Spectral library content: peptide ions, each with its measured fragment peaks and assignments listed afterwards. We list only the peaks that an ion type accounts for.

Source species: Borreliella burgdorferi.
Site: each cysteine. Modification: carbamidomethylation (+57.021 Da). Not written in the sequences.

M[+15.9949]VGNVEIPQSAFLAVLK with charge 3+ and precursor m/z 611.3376
102.055 27.3% [imm E]; 120.081 76.3% [imm F]; 129.102 86.4% [y1-H2O]; 130.087 22.9% [y1-NH3]
143.118 13.5% [internal AV-CO]; 147.113 51.2% [y1]; 171.113 19.0% [internal AV]; 183.113 11.4% [b2-CH4SO]
185.129 11.5% [internal LA]; 198.124 18.7% [internal PQ-CO]; 201.124 18.4% [internal VE-CO]; 219.117 24.8% [a2]
226.119 68.1% [internal PQ]; 229.119 14.8% [internal VE]; 240.135 11.0% [b3-CH4SO]; 247.111 20.6% [b2]
260.198 32.1% [y2]; 271.141 18.5% [internal VGN]; 284.198 16.2% [internal LAV]; 295.141 19.1% [internal PQS-H2O]
313.152 20.3% [internal PQS]; 359.267 21.4% [y3]; 418.178 26.8% [b4]; 430.305 22.2% [y4]
517.247 57.4% [b5]; 528.318 25.8% [y10-H2O++]; 528.812 29.9% [y10-NH3++]; 537.325 88.0% [y10++]
582.290 22.9% [b6-CH4SO]; 618.295 12.7% [a6]; 629.263 29.3% [b6-NH3]; 646.290 63.7% [b6]
690.460 21.2% [y6]; 742.352 14.8% [b7-NH3]; 759.375 37.5% [b7]; 761.497 26.9% [y7]
848.529 100.0% [y8]; 959.560 22.8% [y9-NH3]; 976.587 39.9% [y9]; 1073.642 94.2% [y10]
Certainty: 99%

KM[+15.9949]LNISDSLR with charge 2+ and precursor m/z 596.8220
86.096 10.1% [imm L/I]; 101.107 6.6% [a1]; 158.092 3.2% [y1-NH3]; 175.119 17.7% [y1]
212.139 21.9% [b2-CH4SO]; 228.134 3.7% [internal LN]; 233.132 3.9% [internal M[+15.9949]L-CO]; 259.111 4.4% [b2-NH3]
261.127 5.4% [internal M[+15.9949]L]; 276.138 8.4% [b2]; 288.203 2.7% [y2]; 325.224 6.5% [b3-CH4SO]
375.235 31.0% [y3]; 486.237 3.2% [b4-NH3]; 490.262 6.2% [y4]; 552.352 3.0% [b5-CH4SO]
564.823 69.6% [precursor-CH4SO++]; 577.295 41.3% [y5]; 588.310 9.5% [precursor-NH3++]; 616.349 3.1% [b5]
690.379 25.0% [y6]; 754.410 5.0% [b7-CH4SO]; 787.398 7.6% [y7-NH3]; 804.422 53.4% [y7]
900.482 3.2% [y8-NH3]; 917.506 100.0% [y8]; 1000.543 66.7% [y9-CH4SO]; 1064.541 18.1% [y9]
Certainty: 99%

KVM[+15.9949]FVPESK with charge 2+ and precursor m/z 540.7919
84.081 67.1% [imm K-NH3]; 101.108 9.9% [a1]; 102.056 6.2% [imm E]; 120.082 6.1% [imm F]
129.103 100.0% [y1-H2O]; 130.087 17.8% [y1-NH3]; 147.114 25.6% [y1]; 216.136 9.6% [y2-H2O]
234.147 42.7% [y2]; 314.138 4.8% [internal PES]; 394.183 15.3% [internal VM[+15.9949]F]; 442.233 6.4% [y4-H2O]
460.244 53.0% [y4]; 508.797 10.0% [precursor-CH4SO++]; 522.279 4.2% [b4]; 557.349 9.1% [b5-CH4SO]
559.312 6.6% [y5]; 593.353 9.4% [a5]; 621.349 22.8% [b5]; 706.382 9.1% [y6]
783.448 5.0% [b7-CH4SO]; 789.421 18.9% [y7-CH4SO]; 847.446 14.0% [b7]; 853.420 15.3% [y7]
888.490 11.2% [y8-CH4SO]; 934.476 3.9% [b8]; 952.488 7.9% [y8]
Certainty: 99%

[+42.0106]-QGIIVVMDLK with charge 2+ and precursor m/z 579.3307
84.081 31.3% [imm K-NH3]; 86.097 53.6% [imm L/I]; 129.102 74.0% [y1-H2O]; 130.086 32.0% [y1-NH3]
147.113 50.3% [y1]; 200.103 46.3% [a2]; 210.088 23.2% [b2-H2O]; 211.072 7.1% [b2-NH3]
228.098 100.0% [b2]; 260.197 22.9% [y2]; 341.183 38.4% [b3]; 454.267 13.4% [b4]
456.779 12.2% [y8-H2O++]; 912.552 93.4% [y8-H2O]
Certainty: 90%